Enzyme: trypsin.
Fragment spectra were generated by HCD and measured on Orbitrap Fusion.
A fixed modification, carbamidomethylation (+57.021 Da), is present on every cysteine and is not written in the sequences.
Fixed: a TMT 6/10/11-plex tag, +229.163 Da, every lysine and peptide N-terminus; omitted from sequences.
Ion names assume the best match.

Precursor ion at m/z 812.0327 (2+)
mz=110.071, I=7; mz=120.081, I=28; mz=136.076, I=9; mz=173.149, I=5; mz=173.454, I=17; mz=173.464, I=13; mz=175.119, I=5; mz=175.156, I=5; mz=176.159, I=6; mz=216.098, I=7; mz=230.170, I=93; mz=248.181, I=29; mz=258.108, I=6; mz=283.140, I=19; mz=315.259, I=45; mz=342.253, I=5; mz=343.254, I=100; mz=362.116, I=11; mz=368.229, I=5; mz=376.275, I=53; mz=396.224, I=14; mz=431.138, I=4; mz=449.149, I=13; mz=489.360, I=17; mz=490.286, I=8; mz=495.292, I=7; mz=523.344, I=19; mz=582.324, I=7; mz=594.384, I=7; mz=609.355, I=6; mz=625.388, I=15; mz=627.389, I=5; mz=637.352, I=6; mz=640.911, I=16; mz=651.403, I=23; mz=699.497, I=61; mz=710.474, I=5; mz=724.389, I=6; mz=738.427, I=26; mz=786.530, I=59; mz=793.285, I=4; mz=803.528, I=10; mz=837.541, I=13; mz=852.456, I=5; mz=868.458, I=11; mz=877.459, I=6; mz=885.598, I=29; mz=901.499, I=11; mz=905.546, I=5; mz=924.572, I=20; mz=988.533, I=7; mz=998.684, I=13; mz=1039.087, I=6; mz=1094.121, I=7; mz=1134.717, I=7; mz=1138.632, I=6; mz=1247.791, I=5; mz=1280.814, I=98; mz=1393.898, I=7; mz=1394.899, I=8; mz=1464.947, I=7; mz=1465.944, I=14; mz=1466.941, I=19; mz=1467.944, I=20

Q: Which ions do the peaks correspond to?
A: 376.275 (y1); 489.360 (y2); 699.497 (y4); 786.530 (y5); 885.598 (y6); 998.684 (y7); 1280.814 (y10); 640.911 (y10++); 343.254 (b1); 625.388 (b4); 837.541 (b6); 924.572 (b7); 1134.717 (b9); 1247.791 (b10); 315.259 (a1); 803.528 (p-NH3++); 283.140 (internal PGQ); 396.224 (internal PGQI); 495.292 (internal PGQIV); 582.324 (internal PGQIVS); 230.170 (intact tag)

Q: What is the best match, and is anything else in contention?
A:
#1 LPGQIVSPLLK | very strong, 99%